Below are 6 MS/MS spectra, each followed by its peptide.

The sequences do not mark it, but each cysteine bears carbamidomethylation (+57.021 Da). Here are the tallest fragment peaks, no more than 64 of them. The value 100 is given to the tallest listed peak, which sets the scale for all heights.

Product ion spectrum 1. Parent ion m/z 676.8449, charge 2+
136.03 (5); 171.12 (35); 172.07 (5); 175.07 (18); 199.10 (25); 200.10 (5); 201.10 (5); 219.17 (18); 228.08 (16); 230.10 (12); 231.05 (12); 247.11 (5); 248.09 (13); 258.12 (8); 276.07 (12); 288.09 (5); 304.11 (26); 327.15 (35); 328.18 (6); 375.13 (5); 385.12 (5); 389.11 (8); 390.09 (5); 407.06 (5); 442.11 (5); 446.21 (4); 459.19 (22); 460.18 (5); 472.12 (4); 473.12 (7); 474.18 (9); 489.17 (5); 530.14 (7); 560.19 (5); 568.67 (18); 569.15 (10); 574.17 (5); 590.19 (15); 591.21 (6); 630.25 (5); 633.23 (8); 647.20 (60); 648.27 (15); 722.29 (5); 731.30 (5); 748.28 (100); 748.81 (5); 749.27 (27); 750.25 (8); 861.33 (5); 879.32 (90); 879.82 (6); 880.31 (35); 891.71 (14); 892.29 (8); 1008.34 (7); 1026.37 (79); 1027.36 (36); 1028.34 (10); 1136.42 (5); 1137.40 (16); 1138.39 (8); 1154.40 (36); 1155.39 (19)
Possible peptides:
1) VVQFMTGMGNIR (high, 99%)
Ion assignments: 175.07 is y1 | 288.09 is y2 | 459.19 is y4 | 590.19 is y5 | 647.20 is y6 | 748.28 is y7 | 879.32 is y8 | 1026.37 is y9 | 1154.40 is y10 | 199.10 is b2 | 327.15 is b3 | 474.18 is b4 | 385.12 is y3-NH3 | 442.11 is y4-NH3 | 630.25 is y6-NH3 | 731.30 is y7-NH3 | 861.33 is y8-H2O | 1008.34 is y9-H2O | 1136.42 is y10-H2O | 1137.40 is y10-NH3 | 568.67 is y10-H2O(2+) | 171.12 is a2 | 446.21 is a4 | 460.18 is y4+i | 591.21 is y5+i | 648.27 is y6+i | 1027.36 is y9+i | 1138.39 is y10-NH3+i | 1155.39 is y10+i

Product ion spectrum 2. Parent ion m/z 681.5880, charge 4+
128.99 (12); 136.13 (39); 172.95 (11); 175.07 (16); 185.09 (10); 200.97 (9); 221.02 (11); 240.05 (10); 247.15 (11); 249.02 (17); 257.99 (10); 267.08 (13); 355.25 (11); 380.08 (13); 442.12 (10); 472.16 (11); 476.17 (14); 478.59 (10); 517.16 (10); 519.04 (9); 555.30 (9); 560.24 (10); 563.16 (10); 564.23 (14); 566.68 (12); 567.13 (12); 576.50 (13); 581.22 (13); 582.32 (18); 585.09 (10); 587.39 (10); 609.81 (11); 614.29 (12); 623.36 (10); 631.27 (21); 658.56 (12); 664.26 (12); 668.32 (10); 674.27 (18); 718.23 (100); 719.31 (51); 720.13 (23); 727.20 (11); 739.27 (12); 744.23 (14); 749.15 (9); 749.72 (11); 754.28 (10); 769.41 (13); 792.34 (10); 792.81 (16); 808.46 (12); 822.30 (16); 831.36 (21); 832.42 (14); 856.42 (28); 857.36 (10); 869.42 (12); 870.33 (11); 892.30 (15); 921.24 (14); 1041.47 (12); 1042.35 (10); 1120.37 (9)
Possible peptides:
1) EHLNSYPDQKPGANLNNISGNWVR (high, 99%)
Ion assignments: 175.07 is y1 | 631.27 is y5 | 718.23 is y6 | 831.36 is y7 | 267.08 is b2 | 380.08 is b3 | 581.22 is b5 | 744.23 is b6 | 614.29 is y5-NH3 | 1041.47 is y9-H2O | 249.02 is b2-H2O | 476.17 is b4-H2O | 563.16 is b5-H2O | 727.20 is b6-NH3 | 136.13 is Y immonium | 832.42 is y7+i | 1042.35 is y9-H2O+i

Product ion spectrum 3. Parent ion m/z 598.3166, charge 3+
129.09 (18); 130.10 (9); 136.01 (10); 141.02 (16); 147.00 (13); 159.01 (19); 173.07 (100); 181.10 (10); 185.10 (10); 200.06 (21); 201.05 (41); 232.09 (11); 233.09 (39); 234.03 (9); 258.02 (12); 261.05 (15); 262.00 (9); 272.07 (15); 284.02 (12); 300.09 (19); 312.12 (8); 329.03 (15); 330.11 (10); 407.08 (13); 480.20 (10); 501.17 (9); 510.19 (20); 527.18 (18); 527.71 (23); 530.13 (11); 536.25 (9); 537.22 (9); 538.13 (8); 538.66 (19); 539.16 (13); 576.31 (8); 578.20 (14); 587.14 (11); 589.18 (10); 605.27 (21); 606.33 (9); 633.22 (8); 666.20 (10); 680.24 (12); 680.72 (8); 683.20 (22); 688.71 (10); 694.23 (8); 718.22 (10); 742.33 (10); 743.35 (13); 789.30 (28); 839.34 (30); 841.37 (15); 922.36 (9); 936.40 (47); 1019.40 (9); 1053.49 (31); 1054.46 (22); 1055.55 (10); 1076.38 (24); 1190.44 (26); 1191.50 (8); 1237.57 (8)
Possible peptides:
1) AQELNPSPDVHFILGR (high, 99%)
Ion assignments: 232.09 is y2 | 173.07 is y3(2+) | 605.27 is y5 | 742.33 is y6 | 841.37 is y7 | 1053.49 is y9 | 527.71 is y9(2+) | 1237.57 is y11 | 200.06 is b2 | 329.03 is b3 | 539.16 is b5-NH3 | 606.33 is y5+i | 1054.46 is y9+i

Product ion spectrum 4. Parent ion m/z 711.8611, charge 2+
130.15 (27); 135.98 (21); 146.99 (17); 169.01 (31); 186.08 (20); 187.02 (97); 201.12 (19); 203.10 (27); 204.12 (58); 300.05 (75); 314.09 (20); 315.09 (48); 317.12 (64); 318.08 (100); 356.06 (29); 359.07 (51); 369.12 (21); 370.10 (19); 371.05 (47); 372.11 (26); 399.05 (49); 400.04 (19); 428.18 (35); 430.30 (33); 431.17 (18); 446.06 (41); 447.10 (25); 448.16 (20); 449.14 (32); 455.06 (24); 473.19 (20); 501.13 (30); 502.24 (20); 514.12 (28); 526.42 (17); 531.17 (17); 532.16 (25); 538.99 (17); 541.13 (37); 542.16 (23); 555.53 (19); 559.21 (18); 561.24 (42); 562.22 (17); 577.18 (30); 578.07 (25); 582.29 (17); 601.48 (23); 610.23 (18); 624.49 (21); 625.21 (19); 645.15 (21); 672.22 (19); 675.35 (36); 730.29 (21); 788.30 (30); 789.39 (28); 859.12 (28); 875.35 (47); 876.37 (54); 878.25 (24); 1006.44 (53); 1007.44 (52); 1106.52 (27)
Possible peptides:
1) EGMVMSLNMLLGK (high, 99%)
Ion assignments: 146.99 is y1 | 204.12 is y2 | 317.12 is y3 | 430.30 is y4 | 561.24 is y5 | 675.35 is y6 | 788.30 is y7 | 875.35 is y8 | 1006.44 is y9 | 187.02 is b2 | 318.08 is b3 | 1106.52 is b10 | 186.08 is y2-H2O | 169.01 is b2-H2O | 300.05 is b3-H2O | 399.05 is b4-H2O | 730.29 is b7-H2O | 400.04 is b4-H2O+i | 562.22 is y5+i

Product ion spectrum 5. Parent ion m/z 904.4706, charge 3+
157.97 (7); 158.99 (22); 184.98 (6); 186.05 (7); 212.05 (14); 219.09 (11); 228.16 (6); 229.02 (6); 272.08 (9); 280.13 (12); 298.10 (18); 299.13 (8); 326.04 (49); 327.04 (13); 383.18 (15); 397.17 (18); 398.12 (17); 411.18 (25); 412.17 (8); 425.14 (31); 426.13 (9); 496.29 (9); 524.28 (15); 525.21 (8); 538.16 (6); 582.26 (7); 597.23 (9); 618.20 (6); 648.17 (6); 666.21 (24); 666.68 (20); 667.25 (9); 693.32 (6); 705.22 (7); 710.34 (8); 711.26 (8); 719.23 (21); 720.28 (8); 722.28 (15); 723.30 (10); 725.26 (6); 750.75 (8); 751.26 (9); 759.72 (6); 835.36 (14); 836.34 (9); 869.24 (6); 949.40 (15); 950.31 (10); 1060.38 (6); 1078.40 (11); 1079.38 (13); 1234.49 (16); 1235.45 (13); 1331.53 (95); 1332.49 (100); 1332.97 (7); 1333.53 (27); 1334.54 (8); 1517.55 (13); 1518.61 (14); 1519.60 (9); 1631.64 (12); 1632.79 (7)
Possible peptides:
1) FVPNNVPSLILWPGVETEHFYPR (fairly high, 90%)
Ion assignments: 272.08 is y2 | 582.26 is y4 | 719.23 is y5 | 425.14 is y6(2+) | 949.40 is y7 | 1078.40 is y8 | 1234.49 is y10 | 618.20 is y10(2+) | 1331.53 is y11 | 666.21 is y11(2+) | 1517.55 is y12 | 759.72 is y12(2+) | 157.97 is y1-NH3 | 1060.38 is y8-H2O | 229.02 is b2-H2O | 326.04 is b3-H2O | 751.26 is b7-NH3 | 219.09 is a2 | 158.99 is W immonium | 720.28 is y5+i | 950.31 is y7+i | 1235.45 is y10+i | 1518.61 is y12+i

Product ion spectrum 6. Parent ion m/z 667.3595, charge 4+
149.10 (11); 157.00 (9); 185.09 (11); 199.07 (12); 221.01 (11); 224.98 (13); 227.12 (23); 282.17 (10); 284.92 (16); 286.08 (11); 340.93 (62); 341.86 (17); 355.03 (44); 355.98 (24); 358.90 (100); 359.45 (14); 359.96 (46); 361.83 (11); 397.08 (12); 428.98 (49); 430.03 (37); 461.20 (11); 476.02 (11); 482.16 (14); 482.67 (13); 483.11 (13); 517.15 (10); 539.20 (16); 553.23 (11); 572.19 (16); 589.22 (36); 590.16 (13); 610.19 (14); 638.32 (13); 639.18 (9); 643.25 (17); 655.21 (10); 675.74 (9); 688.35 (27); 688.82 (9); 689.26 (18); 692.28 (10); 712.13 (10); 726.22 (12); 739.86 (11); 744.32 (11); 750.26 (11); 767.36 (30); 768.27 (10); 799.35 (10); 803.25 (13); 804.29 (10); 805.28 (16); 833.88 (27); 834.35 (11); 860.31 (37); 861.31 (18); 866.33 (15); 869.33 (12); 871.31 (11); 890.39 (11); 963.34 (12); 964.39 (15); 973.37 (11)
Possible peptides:
1) GPIEEALVGIPIADVNDPVEVGHVAR (fairly high, 90%)
Ion assignments: 482.16 is y4 | 539.20 is y5 | 638.32 is y6 | 767.36 is y7 | 963.34 is y9 | 397.08 is b4 | 688.35 is b14(2+) | 157.00 is y1-H2O | 750.26 is y7-NH3 | 692.28 is b7-H2O | 866.33 is b9 or y8 | 768.27 is y7+i

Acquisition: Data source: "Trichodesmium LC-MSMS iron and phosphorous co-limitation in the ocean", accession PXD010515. Organism of origin: Trichodesmium erythraeum IMS101. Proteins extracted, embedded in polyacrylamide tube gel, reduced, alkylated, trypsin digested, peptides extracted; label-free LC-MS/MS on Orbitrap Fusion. Protein digestion was performed with trypsin. Instrument used: Orbitrap Fusion. Fragment masses are of low resolution, good to about 0.5 m/z.